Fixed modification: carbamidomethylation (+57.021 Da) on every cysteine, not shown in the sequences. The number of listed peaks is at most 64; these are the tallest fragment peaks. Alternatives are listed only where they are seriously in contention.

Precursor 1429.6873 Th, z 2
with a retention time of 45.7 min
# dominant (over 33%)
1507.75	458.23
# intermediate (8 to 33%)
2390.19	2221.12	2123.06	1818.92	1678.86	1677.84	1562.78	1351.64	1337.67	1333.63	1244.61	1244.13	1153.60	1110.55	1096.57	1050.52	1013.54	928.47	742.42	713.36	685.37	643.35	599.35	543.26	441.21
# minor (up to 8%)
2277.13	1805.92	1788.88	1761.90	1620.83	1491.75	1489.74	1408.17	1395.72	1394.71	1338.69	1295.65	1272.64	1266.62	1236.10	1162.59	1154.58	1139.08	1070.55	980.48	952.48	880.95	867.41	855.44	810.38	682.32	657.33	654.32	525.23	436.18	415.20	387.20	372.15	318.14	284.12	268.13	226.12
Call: GEQGPP(+15.99)GPP(+15.99)GFQGLP(+15.99)GPSGPAGEVGKPGER
Chance of being right: 70%
Close rivals: none
Measured neutral mass: 2857.360 Da
Matched peaks: internal GPA 226.12, internal GPP(+15.99) 268.13, internal PGE 284.12, internal P(+15.99)GF 318.14, b_4 372.15, internal PP(+15.99)GF 415.20, y_4-NH3 441.21, y_4 458.23, internal PP(+15.99)GFQ 543.26, y_6 643.35, y_7 742.42, y_9 928.47, y_11 1096.57, y_23^2+ 1110.55, y_24^2+ 1139.08, y_12 1153.60, y_26^2+ 1244.13, y_27^2+ 1272.64, b_14-H2O 1333.63, y_14 1337.67, b_14 1351.64, y_15 1394.71, y_15 isotope 1395.72, y_16-H2O 1489.74, y_16 1507.75, y_17 1620.83, y_18 1677.84, y_19-NH3 1788.88, y_19 1805.92, y_22 2123.06, y_24 2277.13, y_25 2390.19

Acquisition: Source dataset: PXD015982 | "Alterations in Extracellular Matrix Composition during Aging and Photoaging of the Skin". The analysed material came from Homo sapiens. Experimental condition: material: skin, inner arm (sun-protected); extract: insoluble ECM fraction (CNBr digest). The proteins underwent trypsin digestion. The instrument in this experiment was LTQ Orbitrap Velos.